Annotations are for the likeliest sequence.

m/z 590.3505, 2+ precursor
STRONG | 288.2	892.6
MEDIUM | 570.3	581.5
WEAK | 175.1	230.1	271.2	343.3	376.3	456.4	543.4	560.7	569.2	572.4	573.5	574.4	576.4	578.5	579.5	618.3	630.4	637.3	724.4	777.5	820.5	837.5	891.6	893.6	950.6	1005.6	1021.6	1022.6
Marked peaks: {"271.2": "y2-NH3", "288.2": "y2", "343.3": "b1", "456.4": "b2", "543.4": "b3", "581.5": "precursor-H2O++", "630.4": "b4", "777.5": "b5", "837.5": "y7", "892.6": "b6", "893.6": "b6 isotope", "1005.6": "b7"}
Top candidate: [TMT6plex]-LLSSFDLR (confident)
Modified residues: a TMT 6/10/11-plex tag on the N-terminus
Theoretical neutral mass: 1178.6862 Da
Explained intensity: 84%
Backbone bonds with an ion: 7 of 7
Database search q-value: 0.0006
Protein match: RNA polymerase II-associated protein 1 (RPAP1, Q9BWH6)

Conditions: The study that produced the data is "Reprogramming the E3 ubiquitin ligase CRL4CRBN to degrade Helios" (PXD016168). The analysed material came from Homo sapiens. The sample: run type: fraction series; strain: Jurkat; material: cells; health: T-cell acute lymphoblastic leukemia cell line; time: 4 hours; tmt channels: vehicle (DMSO) x3, ALV1 1 µM, ALV2 1 µM; fraction: 24. Protein digestion was performed with trypsin. MS2 spectra: CID, acquired on Orbitrap Fusion Lumos. Fragment m/z values are accurate only to about 0.5.